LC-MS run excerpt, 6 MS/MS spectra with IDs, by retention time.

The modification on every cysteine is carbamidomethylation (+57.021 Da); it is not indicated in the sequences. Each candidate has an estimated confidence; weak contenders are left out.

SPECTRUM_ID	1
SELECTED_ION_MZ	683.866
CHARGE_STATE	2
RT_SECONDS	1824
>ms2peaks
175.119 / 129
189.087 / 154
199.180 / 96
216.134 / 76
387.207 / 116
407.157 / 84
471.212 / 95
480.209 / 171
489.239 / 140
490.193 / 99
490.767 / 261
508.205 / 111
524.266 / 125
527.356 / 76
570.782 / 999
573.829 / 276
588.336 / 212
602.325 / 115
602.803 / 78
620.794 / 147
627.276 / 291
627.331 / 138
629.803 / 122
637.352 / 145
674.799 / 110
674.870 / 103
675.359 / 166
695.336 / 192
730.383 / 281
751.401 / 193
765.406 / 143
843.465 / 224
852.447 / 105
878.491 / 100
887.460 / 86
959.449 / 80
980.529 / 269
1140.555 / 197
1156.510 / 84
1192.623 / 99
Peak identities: 570.782: y9 2+; 730.383: y6; 980.529: y8; 490.767: y8 2+; 843.465: y7; 1140.555: y9; 675.359: p-NH3 2+; 637.352: b5; 765.406: b6; 489.239: y4; 627.331: y10 2+; 175.119: y1; 524.266: b4; 387.207: b3; 602.325: y5; 878.491: b7; 1192.623: b10; 199.180: a2
Peptide: LLCHLQLAQDR (very strong, 99%)
Mods: only the fixed ones; Calculated monoisotopic mass: 1365.7187 Da; Residues the ladder does not order: A8-D10

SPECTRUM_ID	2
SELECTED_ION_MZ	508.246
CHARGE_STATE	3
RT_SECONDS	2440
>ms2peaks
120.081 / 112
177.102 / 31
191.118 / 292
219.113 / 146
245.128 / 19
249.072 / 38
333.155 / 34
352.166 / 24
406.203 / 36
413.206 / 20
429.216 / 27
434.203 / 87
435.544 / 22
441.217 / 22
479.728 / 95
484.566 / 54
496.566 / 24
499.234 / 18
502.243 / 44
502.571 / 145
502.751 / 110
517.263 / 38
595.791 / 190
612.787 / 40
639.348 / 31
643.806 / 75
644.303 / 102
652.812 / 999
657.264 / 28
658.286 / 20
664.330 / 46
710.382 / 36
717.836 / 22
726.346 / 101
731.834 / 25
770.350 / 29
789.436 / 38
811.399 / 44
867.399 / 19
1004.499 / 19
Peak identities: 652.812: y10 2+; 191.118: a2; 595.791: y9 2+; 219.113: b2; 502.571: p-NH3 3+; 120.081: imm F; 502.751: y8 2+; 644.303: y10-NH3 2+; 726.346: y11 2+; 643.806: y10-H2O 2+; 484.566: y11 3+; 502.243: p-H2O 3+; 333.155: b3; 429.216: y7 2+; 717.836: y11-NH3 2+; 435.544: y10 3+; 1004.499: y8
Peptide: AFNWFSHFTTHK (strong, 90%)
Mods: none; Calculated monoisotopic mass: 1521.7153 Da; Residues the ladder does not order: S6-K12

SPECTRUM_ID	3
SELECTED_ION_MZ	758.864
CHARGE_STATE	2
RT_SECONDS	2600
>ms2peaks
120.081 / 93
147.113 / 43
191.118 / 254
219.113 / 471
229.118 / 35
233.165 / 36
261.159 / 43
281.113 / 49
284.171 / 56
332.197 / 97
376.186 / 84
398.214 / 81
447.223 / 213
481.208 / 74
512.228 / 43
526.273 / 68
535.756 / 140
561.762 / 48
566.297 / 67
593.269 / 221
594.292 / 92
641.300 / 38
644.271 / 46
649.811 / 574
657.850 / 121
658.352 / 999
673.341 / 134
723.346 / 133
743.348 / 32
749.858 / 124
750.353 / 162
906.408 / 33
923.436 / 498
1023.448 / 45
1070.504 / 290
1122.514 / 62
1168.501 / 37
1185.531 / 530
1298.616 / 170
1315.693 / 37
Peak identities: 649.811: y10 2+; 1185.531: y9; 923.436: y7; 219.113: b2; 1070.504: y8; 191.118: a2; 593.269: y9 2+; 447.223: b4; 1298.616: y10; 750.353: p-NH3 2+; 535.756: y8 2+; 673.341: y5; 723.346: y11 2+; 749.858: p-H2O 2+; 332.197: b3; 120.081: imm F; 594.292: b5; 376.186: int FID; 398.214: y3; 526.273: y4; 566.297: a5; 284.171: y2; 147.113: y1; 261.159: int FI; 641.300: y10-NH3 2+; 1168.501: y9-NH3; 233.165: int FI-CO; 229.118: int ID; 906.408: y7-NH3; 743.348: y6-NH3
Peptide: AFIDFYSFQNHK (very strong, 99%)
Mods: none; Calculated monoisotopic mass: 1515.7147 Da; Residues the ladder does not order: Y6-S7

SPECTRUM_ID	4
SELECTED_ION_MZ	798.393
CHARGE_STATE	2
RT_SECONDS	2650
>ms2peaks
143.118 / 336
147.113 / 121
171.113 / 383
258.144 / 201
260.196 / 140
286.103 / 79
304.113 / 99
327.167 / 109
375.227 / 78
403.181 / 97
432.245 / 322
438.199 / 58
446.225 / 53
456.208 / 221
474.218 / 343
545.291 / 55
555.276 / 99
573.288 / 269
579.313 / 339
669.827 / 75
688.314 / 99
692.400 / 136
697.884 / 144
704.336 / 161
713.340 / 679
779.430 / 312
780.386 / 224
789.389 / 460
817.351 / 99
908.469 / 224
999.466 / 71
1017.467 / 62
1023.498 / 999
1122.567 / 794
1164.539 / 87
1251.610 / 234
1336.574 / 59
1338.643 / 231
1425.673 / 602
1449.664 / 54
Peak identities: 1023.498: y9; 1122.567: y10; 713.340: y13 2+; 1425.673: y13; 789.389: p-H2O 2+; 171.113: b2; 474.218: b5; 579.313: y5; 143.118: a2; 432.245: y4; 779.430: y7; 573.288: b6; 1251.610: y11; 1338.643: y12; 908.469: y8; 456.208: b5-H2O; 258.144: b3; 704.336: y13-H2O 2+; 260.196: y2; 692.400: y6; 147.113: y1; 327.167: b4-H2O; 688.314: b7; 817.351: b8; 304.113: int SSE; 555.276: b6-H2O; 403.181: int VSSE; 1164.539: b11; 286.103: int SSE-H2O; 375.227: y3; 669.827: y12 2+; 999.466: b10-H2O; 1017.467: b10; 545.291: a6; 1449.664: b14; 446.225: y8-NH3 2+
Peptide: AVSSEVDESLFGDIK (very strong, 99%)
Mods: none; Calculated monoisotopic mass: 1594.7726 Da; Residues the ladder does not order: A1-V2

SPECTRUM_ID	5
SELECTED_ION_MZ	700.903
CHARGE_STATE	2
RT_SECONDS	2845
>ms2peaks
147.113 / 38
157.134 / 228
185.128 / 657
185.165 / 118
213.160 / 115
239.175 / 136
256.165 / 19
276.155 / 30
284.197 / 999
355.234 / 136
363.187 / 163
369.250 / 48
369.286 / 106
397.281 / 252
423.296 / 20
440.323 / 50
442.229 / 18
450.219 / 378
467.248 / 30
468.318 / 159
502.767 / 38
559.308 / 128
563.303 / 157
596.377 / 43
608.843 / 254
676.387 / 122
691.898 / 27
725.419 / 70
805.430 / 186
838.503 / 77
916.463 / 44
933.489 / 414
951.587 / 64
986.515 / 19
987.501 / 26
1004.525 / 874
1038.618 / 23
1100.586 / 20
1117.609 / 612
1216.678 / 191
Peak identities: 284.197: b3; 1004.525: y9; 185.128: b2; 1117.609: y10; 933.489: y8; 450.219: y4; 608.843: y11 2+; 397.281: b4; 157.134: a2; 1216.678: y11; 805.430: y7; 363.187: y3; 468.318: b5; 563.303: y5; 559.308: y10 2+; 676.387: y6; 185.165: int LV-CO; 213.160: int LV; 369.286: a4; 838.503: b8; 725.419: b7; 951.587: b9; 440.323: a5; 916.463: y8-NH3; 596.377: b6; 147.113: y1; 502.767: y9 2+; 467.248: y8 2+; 276.155: y2; 691.898: p-H2O 2+; 987.501: y9-NH3; 1038.618: b10; 1100.586: y10-NH3; 986.515: y9-H2O; 442.229: int IAQE
Peptide: ALVIAQELLSSEK (very strong, 99%)
Mods: none; Calculated monoisotopic mass: 1399.7922 Da; Residues the ladder does not order: A1-L2

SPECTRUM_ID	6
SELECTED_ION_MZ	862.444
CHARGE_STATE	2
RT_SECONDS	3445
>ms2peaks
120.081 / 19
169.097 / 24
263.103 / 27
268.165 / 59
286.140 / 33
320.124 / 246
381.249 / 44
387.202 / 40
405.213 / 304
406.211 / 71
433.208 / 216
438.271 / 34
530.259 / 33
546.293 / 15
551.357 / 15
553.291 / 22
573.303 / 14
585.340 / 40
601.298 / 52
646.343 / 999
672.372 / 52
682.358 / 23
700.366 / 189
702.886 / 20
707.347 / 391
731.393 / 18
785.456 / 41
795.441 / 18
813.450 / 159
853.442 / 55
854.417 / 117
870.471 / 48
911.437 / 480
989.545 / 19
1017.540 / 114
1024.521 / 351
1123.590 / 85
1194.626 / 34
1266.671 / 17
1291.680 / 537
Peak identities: 646.343: y13 2+; 1291.680: y13; 911.437: y9; 707.347: y7; 1024.521: y10; 405.213: a4; 320.124: b3; 433.208: b4; 700.366: b7; 813.450: b8; 854.417: y8; 1017.540: b10; 1123.590: y11; 268.165: int GLP; 853.442: p-H2O 2+; 601.298: b6; 672.372: a7; 870.471: b9; 381.249: int LPAV; 785.456: a8; 585.340: int PAVLGF; 1194.626: y12; 438.271: int PAVLG; 286.140: int DGL; 530.259: b5; 263.103: b2; 169.097: int PA; 682.358: b7-H2O; 553.291: y11-H2O 2+; 702.886: y14 2+; 120.081: imm F; 989.545: a10; 731.393: y15 2+; 795.441: b8-H2O; 573.303: a6
Peptide: FDGLPAVLGFPGFSSGR (very strong, 99%)
Mods: none; Calculated monoisotopic mass: 1722.8730 Da; Residues the ladder does not order: F1-D2, P11-R17

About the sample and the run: Recorded for this sample: run type: standard. Fragmentation | HCD. These are synthetic peptides, not a digest.